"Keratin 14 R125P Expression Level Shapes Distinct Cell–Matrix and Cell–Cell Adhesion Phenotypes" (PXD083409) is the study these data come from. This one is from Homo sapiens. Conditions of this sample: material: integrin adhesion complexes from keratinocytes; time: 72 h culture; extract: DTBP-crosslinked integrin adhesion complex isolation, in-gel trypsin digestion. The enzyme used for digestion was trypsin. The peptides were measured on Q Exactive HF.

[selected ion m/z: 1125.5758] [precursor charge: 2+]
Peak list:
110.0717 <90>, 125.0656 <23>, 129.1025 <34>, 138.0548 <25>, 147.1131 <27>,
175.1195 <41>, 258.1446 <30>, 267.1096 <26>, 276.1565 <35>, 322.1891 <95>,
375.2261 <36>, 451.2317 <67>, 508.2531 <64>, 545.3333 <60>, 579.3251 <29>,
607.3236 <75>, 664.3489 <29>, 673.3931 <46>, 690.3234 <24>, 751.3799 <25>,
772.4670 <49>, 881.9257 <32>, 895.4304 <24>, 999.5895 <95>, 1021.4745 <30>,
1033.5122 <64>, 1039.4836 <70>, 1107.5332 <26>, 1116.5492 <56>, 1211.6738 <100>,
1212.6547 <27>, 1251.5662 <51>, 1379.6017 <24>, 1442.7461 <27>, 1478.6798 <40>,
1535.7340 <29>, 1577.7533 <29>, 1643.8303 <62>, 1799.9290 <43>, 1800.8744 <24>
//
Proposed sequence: ALHEGVGSGSGSPDGAVVQGLVEK
Est. probability: 99%
Modifications: none
Elemental formula: C95H156N28O35
Monoisotopic mass: 2249.1288 Da
Error: +3.7 ppm
Share of listed intensity explained: 85%
Protein's organism: Homo sapiens
Stretches of unproven order: A1-L2, G11-S12, P13-D14, G15-A16
Assignments:
ion	m/z
imm. H	110.0717
y1-H2O	129.1025
y1	147.1131
y2-H2O	258.1446
internal HE	267.1096
y2	276.1565
b3	322.1891
y3	375.2261
b4	451.2317
b5	508.2531
y5	545.3333
a6	579.3251
b6	607.3236
b7	664.3489
y6	673.3931
b16++	690.3234
b8	751.3799
y7	772.4670
b20++	881.9257
b10	895.4304
y10	999.5895
b12-H2O	1021.4745
y22++	1033.5122
b12	1039.4836
y12	1211.6738
b14	1251.5662
y15	1442.7461
b17	1478.6798
b18	1577.7533
y18	1643.8303
y20	1799.9290